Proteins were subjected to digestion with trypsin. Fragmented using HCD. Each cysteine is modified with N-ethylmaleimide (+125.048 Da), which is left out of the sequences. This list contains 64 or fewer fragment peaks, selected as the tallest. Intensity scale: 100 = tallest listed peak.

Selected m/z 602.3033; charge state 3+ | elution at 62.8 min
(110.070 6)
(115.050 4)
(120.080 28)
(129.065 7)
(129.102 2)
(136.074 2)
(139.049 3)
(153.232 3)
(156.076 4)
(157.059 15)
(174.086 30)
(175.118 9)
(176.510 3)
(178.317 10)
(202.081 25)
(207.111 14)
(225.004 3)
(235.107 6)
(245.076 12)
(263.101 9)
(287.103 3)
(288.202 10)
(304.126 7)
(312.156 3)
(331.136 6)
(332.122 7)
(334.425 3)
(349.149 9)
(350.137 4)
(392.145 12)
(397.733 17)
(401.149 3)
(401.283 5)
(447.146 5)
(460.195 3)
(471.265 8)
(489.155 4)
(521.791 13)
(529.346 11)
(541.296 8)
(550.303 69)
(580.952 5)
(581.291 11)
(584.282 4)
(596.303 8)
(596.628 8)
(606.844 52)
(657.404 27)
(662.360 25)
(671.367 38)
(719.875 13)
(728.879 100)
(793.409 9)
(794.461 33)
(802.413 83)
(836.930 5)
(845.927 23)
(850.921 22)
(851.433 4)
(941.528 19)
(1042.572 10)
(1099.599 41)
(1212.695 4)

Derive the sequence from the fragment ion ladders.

For the precursor at m/z 602.3033 in charge state 3+, the neutral mass is 1803.888 Da.

Reading from the C-terminal end, the y series starts at water plus a proton (19.018):
y1 175.118: +156.100 = R
y2 288.202: +113.084 = L/I
y3 401.283: +113.081 = L/I
y4 529.346: +128.063 = Q
y5 657.404: +128.058 = Q
y6 794.461: +137.057 = H
y7 941.528: +147.067 = F
y8 1042.572: +101.044 = T
y9 1099.599: +57.027 = G
y10 1212.695: +113.096 = L/I
What is left from the last y ion to MH+: 592.20 = residues not identified by this step

b-ion ladder, read starting at the N-terminus, from a single proton (1.007):
b2 202.081: +201.074 = perhaps N + S (order unknown)
b3 349.149: +147.068 = F

From b 349.149, y 1212.695 and the neutral mass: 244.06 = perhaps D + E (order unknown)

Sequence with mass gaps: [201.074]F[244.06]LGTFHQQLLR. Leu and Ile weigh the same, so both are written L.

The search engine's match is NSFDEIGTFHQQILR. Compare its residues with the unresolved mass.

201.074: NS, 201.075 by calculation
244.06: DE, 244.070 by calculation
Calculated mass 1803.890 Da; observed 1803.888 Da.

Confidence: 99%
Fragment annotation: y12^2 at 728.88 | y13^2 at 802.41 | y9^2 at 550.30 | y10^2 at 606.84 | y9 at 1099.60 | y11^2 at 671.37 | y6 at 794.46 | a2 at 174.09 | imm F at 120.08 | y5 at 657.40 | b2 at 202.08 | y11-18^2 at 662.36 | y14^2 at 845.93 | y7 at 941.53 | y6^2 at 397.73 | int SF-28 at 207.11 | y12-18^2 at 719.88 | y8^2 at 521.79 | int FDE at 392.15 | int DE at 245.08 | y4 at 529.35 | y8 at 1042.57 | y2 at 288.20 | y13-18^2 at 793.41 | int FD at 263.10 | b3 at 349.15 | y1 at 175.12 | y7^2 at 471.27 | prec-18^3 at 596.30 | y9-18^2 at 541.30 | prec-17^3 at 596.63 | b3-17 at 332.12 | int SF at 235.11 | imm H at 110.07 | b3-18 at 331.14 | y3 at 401.28 | y14-18^2 at 836.93 | b4-17 at 447.15 | y10 at 1212.70